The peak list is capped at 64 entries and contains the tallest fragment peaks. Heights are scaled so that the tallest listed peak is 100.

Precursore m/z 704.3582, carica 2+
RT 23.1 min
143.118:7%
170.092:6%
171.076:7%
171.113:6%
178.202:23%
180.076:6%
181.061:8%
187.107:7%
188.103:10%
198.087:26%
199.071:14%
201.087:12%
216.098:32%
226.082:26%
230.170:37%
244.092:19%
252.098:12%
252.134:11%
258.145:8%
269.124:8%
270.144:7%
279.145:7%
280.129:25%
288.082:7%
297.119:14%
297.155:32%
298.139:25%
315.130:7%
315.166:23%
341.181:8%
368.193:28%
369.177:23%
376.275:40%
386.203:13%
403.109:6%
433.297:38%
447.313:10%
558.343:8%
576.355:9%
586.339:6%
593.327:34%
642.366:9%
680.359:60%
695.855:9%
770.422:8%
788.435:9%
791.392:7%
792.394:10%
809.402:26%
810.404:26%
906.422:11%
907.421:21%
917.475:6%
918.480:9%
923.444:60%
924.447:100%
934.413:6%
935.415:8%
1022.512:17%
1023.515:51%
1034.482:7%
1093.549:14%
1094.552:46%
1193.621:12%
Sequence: QSVAVNESC[Carbamidomethyl]GK[TMT6plex] (firm, 99%)
Elemental formula: C54[13C]4H99N16[15N]O21S
Theoretical neutral mass: 1406.7027 Da
Share of listed intensity explained: 56%
Bond coverage: 9 of 10
Order not fixed by the main ion series: Q1-S2
Peak assignments: y1 376.275 | y2 433.297 | y3 593.327 | y4 680.359 | y5 809.402 | y6 923.444 | y7 1022.512 | y8 1093.549 | b2 216.098 | b3 315.166 | b4 386.203 | y5-H2O 791.392 | y6-NH3 906.422 | b2-H2O 198.087 | b2-NH3 199.071 | b3-H2O 297.155 | b3-NH3 298.139 | b4-H2O 368.193 | b4-NH3 369.177 | a2 188.103 | internal VA-CO 143.118 | internal VA 171.113 | internal SV 187.107 | internal NE-H2O 226.082 | internal NE 244.092 | internal SVA 258.145 | intact tag 230.170 | y5 iso1 810.404

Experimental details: Taxon: Mus musculus. Sample conditions: run type: fraction series; material: liver; genotype: Hlcs floxed; time: 24 h fasted; tmt mix: eGFP-injected control and iCre-injected Hlcs liver knockout; fraction: 13. Proteolysis: trypsin. Mass spectrometer: Orbitrap Fusion Lumos. Fragmentation method: HCD.